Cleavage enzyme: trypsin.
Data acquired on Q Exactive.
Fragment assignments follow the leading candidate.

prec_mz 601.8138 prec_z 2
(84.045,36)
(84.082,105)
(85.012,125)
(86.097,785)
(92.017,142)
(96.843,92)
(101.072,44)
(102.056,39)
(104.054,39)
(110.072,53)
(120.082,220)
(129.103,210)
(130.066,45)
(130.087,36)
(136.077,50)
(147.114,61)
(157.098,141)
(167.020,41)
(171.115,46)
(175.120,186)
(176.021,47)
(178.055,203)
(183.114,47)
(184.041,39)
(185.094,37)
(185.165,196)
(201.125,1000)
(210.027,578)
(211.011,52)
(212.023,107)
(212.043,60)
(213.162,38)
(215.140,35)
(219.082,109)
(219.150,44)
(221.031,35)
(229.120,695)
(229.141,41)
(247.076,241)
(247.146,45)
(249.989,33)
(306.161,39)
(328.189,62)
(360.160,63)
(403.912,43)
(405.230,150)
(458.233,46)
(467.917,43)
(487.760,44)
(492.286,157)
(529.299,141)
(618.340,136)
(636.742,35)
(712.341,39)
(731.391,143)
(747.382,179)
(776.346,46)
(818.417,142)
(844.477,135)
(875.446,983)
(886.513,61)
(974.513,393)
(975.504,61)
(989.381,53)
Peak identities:
175.120: y1 +R
306.161: y2 +M
405.230: y3 +V
618.340: y5 +NV
747.382: y6 +E
818.417: y7 +A
875.446: y8 +G
974.513: y9 +V
487.760: y9(2+)
229.120: b2 +DI
328.189: b3 +V
201.125: a2
129.103: int VG-CO
157.098: int VG
185.165: int IV-CO
213.162: int IV
84.045: imm E-H2O
86.097: imm L/I
102.056: imm E
104.054: imm M
Best match: DIVGAENVVMR
Chance of being right: 0.99
Modified residues: none
Theoretical neutral mass: 1201.6125 Da
Precursor error: +0.4 ppm
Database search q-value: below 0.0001
Observed mass: 1201.613 Da